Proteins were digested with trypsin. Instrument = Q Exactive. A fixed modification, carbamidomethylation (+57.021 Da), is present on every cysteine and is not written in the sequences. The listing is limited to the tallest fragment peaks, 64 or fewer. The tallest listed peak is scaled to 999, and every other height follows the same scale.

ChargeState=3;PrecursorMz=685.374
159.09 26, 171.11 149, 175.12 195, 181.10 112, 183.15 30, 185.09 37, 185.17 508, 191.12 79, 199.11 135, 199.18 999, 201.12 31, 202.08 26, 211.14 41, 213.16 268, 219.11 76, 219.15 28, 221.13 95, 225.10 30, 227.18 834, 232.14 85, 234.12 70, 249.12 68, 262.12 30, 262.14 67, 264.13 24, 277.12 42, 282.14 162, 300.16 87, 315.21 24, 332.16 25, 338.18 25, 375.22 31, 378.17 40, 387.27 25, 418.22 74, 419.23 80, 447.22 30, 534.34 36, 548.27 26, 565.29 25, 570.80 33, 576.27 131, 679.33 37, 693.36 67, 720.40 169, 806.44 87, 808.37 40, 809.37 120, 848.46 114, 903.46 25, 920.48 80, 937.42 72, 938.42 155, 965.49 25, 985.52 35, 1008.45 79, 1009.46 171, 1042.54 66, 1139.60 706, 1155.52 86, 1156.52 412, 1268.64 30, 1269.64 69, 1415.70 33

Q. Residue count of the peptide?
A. The peptide is 18 residues long.

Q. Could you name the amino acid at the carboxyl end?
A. R = arginine.

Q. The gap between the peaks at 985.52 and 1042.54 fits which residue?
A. The distance between the peaks is 57.02, which fits the residue mass of glycine (G), 57.02.

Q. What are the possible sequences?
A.
1) LIIPTTFEPGHQGEFIVR, probability 99%

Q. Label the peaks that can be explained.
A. 175.12 [y1], 387.27 [y3], 534.34 [y4], 720.40 [y6], 848.46 [y7], 985.52 [y8], 1042.54 [y9], 1139.60 [y10], 1268.64 [y11], 1415.70 [y12], 227.18 [b2], 199.18 [a2], 171.11 [internal PT-CO], 181.10 [internal PT-H2O], 183.15 [internal IP-CO], 185.17 [internal IV-CO], 199.11 [internal PT], 211.14 [internal IP], 213.16 [internal IV], 221.13 [internal TF-CO], 249.12 [internal TF], 277.12 [internal FE], 282.14 [internal PTT-H2O], 300.16 [internal PTT], 378.17 [internal TFE], 447.22 [internal PTTF], 576.27 [internal PTTFE]

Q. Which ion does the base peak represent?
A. m/z 199.18 corresponds to a2, i.e. the first 2 residues (LI), charge 1+, minus CO.

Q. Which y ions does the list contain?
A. y1, y3, y4, y6, y7, y8, y9, y10, y11 and y12.

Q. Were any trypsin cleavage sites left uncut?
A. None were missed.

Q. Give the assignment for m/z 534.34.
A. The peak at m/z 534.34 is y4: the last 4 residues (FIVR), charge 1+.